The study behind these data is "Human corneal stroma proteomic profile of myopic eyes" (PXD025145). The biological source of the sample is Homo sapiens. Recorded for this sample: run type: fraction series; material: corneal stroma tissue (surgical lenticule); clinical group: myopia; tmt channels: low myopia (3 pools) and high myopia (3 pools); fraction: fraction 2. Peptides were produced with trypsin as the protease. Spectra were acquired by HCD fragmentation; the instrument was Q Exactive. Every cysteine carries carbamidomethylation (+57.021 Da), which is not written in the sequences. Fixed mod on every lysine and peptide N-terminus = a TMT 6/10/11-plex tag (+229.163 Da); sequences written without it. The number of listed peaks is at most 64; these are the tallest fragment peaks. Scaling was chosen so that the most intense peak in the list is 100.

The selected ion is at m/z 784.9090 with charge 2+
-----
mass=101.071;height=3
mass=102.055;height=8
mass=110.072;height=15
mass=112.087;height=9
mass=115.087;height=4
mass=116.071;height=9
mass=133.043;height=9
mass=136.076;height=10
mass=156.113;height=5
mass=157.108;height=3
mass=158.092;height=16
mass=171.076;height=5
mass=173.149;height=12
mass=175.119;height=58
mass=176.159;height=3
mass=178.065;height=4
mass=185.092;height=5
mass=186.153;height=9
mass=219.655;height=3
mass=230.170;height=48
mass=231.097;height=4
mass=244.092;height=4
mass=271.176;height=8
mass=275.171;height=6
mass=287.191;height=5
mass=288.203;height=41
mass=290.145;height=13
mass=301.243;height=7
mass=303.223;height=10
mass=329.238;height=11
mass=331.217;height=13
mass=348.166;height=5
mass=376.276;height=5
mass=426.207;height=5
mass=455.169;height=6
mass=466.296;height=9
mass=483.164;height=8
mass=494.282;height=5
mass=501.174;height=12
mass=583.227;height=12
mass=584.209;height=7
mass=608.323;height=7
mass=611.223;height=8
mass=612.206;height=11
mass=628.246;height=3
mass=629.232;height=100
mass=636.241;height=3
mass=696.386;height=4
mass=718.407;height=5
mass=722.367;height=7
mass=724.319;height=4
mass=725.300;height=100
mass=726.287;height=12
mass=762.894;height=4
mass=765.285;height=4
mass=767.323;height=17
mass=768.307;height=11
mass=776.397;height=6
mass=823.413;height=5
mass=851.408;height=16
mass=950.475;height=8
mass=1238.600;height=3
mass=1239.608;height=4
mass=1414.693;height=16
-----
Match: TYNNEVTTEIR [0.99]
Mods: only the fixed ones; Chemical formula: C64[13C]4H110N17[15N]O24; Monoisotopic mass: 1567.8045 Da; Intensity explained: 37%; Cleavages seen: 8 of 10; Neutral mass: 1567.803 Da; Specificity: one end was not made by the enzyme; Order taken from the database: T7-E9
Assigned peaks:
- 175.119: y(1)+
- 288.203: y(2)+
- 718.407: y(6)+
- 1238.600: y(10)+
- 331.217: b(1)+
- 494.282: b(2)+
- 608.323: b(3)+
- 722.367: b(4)+
- 851.408: b(5)+
- 950.475: b(6)+
- 157.108: y(1)-H2O+
- 158.092: y(1)-NH3+
- 271.176: y(2)-NH3+
- 303.223: a(1)+
- 823.413: a(5)+
- 776.397: p-NH3++
- 102.055: immonium E
- 112.087: immonium R-NH3
- 136.076: immonium Y
- 230.170: tag ion
- 1239.608: y(10)+ isotope